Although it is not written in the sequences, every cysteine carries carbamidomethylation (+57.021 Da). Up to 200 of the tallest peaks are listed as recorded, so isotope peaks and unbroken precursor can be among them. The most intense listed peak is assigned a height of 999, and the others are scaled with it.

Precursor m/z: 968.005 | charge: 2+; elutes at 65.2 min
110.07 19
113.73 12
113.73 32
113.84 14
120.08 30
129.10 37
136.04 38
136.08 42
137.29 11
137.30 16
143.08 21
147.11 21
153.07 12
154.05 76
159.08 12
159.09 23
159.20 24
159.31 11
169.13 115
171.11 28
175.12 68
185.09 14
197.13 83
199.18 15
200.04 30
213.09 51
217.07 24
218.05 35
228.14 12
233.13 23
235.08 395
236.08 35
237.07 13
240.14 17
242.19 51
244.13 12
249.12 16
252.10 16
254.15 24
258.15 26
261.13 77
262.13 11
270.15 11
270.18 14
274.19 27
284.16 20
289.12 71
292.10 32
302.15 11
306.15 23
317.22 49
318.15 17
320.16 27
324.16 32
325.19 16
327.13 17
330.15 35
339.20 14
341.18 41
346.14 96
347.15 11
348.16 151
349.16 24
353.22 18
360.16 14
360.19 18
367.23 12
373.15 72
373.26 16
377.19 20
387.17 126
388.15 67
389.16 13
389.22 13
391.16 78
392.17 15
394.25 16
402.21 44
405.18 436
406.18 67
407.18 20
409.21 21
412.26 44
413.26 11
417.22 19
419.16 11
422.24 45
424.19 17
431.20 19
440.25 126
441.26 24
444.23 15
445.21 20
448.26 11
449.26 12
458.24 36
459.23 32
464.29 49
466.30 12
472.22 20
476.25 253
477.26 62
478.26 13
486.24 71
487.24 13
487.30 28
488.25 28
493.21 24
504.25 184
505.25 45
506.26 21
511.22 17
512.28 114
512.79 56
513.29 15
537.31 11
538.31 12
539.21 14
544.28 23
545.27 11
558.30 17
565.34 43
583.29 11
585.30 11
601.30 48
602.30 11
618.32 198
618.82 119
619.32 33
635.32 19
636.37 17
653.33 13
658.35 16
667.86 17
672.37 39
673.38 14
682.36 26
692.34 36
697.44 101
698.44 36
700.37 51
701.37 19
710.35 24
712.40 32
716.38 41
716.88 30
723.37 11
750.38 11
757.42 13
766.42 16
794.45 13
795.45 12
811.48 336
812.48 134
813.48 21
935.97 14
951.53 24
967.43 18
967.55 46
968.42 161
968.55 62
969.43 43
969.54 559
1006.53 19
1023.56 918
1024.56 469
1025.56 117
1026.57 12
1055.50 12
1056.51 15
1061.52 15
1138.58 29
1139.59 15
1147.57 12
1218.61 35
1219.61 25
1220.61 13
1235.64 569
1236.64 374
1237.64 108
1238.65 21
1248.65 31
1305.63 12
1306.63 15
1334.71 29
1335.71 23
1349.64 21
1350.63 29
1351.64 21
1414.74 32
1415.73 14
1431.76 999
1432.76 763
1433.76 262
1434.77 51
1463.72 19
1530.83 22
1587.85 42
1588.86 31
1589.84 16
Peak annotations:
y1 +R: 175.12
y2 +V: 274.19
y3 +V: 373.26
y4 +N: 487.30
y6 +PI: 697.44
y7 +N: 811.48
y9 +PD: 1023.56
y9++: 512.28
y10 +D: 1138.58
y11 +P: 1235.64
y11++: 618.32
y12 +V: 1334.71
y12++: 667.86
y13 +P: 1431.76
y13++: 716.38
y14 +V: 1530.83
y15 +G: 1587.85
b2 +SM[Oxidation]: 235.08
b3 +I: 348.16
b4 +G: 405.18
b5 +V: 504.25
b6 +P: 601.30
b7 +V: 700.37
y7-NH3: 794.45
y9-NH3: 1006.53
y11-NH3: 1218.61
y13-NH3: 1414.74
b2-H2O: 217.07
b3-CH4SO: 284.16
b3-H2O: 330.15
b4-CH4SO: 341.18
b4-H2O: 387.17
b5-CH4SO: 440.25
b5-H2O: 486.24
b6-CH4SO: 537.31
b6-H2O: 583.29
b7-CH4SO: 636.37
b7-H2O: 682.36
a3: 320.16
a4: 377.19
a5: 476.25
a7: 672.37
int VP-CO: 169.13
int IG: 171.11
int PD-CO: 185.09
int VP: 197.13
int PD: 213.09
int IN: 228.14
int M[Oxidation]I-CO: 233.13
int GVP: 254.15
int M[Oxidation]I: 261.13
int IGV: 270.18
int M[Oxidation]IG: 318.15
int NPI: 325.19
int PDN: 327.13
int GVPV: 353.22
int IGVP: 367.23
int PVPD: 409.21
int M[Oxidation]IGV: 417.22
int PDPDN: 539.21
b2 isotope: 236.08
int M[Oxidation]I isotope: 262.13
b3 isotope: 349.16
b4 isotope: 406.18
b5-CH4SO isotope: 441.26
a5 isotope: 477.26
a5 2nd isotope: 478.26
b5-H2O isotope: 487.24
b5 isotope: 505.25
b5 2nd isotope: 506.26
y9++ isotope: 512.79
y9++ 2nd isotope: 513.29
b6 isotope: 602.30
y11++ isotope: 618.82
y11++ 2nd isotope: 619.32
a7 isotope: 673.38
y6 isotope: 698.44
b7 isotope: 701.37
y13++ isotope: 716.88
y7-NH3 isotope: 795.45
y7 isotope: 812.48
y7 2nd isotope: 813.48
y9 isotope: 1024.56
y9 2nd isotope: 1025.56
y9 3rd isotope: 1026.57
y10 isotope: 1139.59
y11-NH3 isotope: 1219.61
y11-NH3 2nd isotope: 1220.61
y11 isotope: 1236.64
y11 2nd isotope: 1237.64
y11 3rd isotope: 1238.65
y12 isotope: 1335.71
y13-NH3 isotope: 1415.73
y13 isotope: 1432.76
y13 2nd isotope: 1433.76
y13 3rd isotope: 1434.77
y15 isotope: 1588.86
What it could be:
  SM[Oxidation]IGVPVPDPDNPINVVR	high
Modified residues: oxidation on M2 | Chemical formula: C84H139N23O27S | Calculated mass: 1933.9931 Da | Explained intensity: 74% | Bonds covered: 14 of 17 | Source protein: Nickel-dependent hydrogenase large subunit (GQ588_03000, A0A857DEJ3) | Taxon: Dehalobacter restrictus | Precursor neutral mass: 1933.995 Da | Order taken from the database: S1-M2, P10-D11, P13-I14

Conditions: Species sampled: Dehalobacter restrictus. Proteins were cut into peptides with trypsin. Peptides were fragmented with HCD and the spectra were recorded on Orbitrap Exploris 480.